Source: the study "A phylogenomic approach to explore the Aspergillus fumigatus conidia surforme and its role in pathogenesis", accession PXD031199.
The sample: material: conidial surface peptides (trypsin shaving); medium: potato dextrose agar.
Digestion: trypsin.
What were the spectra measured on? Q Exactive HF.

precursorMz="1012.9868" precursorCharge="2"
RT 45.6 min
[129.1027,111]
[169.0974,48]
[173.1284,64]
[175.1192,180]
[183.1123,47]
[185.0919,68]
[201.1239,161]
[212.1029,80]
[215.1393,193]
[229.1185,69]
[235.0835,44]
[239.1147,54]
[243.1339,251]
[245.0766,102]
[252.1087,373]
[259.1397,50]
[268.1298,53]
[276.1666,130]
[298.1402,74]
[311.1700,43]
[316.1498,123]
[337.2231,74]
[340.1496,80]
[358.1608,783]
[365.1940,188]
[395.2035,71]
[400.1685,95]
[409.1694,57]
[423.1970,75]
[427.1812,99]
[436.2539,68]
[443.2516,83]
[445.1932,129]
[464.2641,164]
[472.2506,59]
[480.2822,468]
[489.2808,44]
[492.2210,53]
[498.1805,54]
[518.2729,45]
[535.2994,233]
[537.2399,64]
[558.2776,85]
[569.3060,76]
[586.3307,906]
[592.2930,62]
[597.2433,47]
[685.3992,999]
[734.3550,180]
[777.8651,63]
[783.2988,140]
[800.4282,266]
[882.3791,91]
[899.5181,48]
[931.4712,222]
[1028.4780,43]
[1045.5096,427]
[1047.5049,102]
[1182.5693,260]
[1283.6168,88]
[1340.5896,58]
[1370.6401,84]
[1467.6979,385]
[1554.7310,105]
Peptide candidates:
#1 LEDLSPSTHNMDVPNVTR [almost certain]
PTMs: none
Chemical formula: C84H137N25O31S
Calculated mass: 2023.9633 Da
Mass error: -2.1 ppm
Bond coverage: 15 of 17
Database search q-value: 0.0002
Observed mass: 2023.959 Da
Order taken from the database: L1-E2, N15-V16
Fragment annotation:
175.1192 y1
276.1666 y2
489.2808 y4
586.3307 y5
685.3992 y6
800.4282 y7
931.4712 y8
1045.5096 y9
1182.5693 y10
1283.6168 y11
1370.6401 y12
1467.6979 y13
734.3550 y13(2+)
1554.7310 y14
777.8651 y14(2+)
243.1339 b2
358.1608 b3
558.2776 b5
1340.5896 b12
259.1397 y2-NH3
472.2506 y4-NH3
569.3060 y5-NH3
1028.4780 y9-NH3
340.1496 b3-H2O
215.1393 a2
173.1284 LS-CO internal
183.1123 LS-H2O internal
185.0919 SP internal
201.1239 LS internal
212.1029 PN internal
229.1185 DL internal
239.1147 TH internal
245.0766 ED internal
252.1087 HN internal
298.1402 DLS-H2O internal
311.1700 VPN internal
316.1498 DLS internal
423.1970 PSTH internal
445.1932 EDLS internal
498.1805 HNMD internal
537.2399 PSTHN internal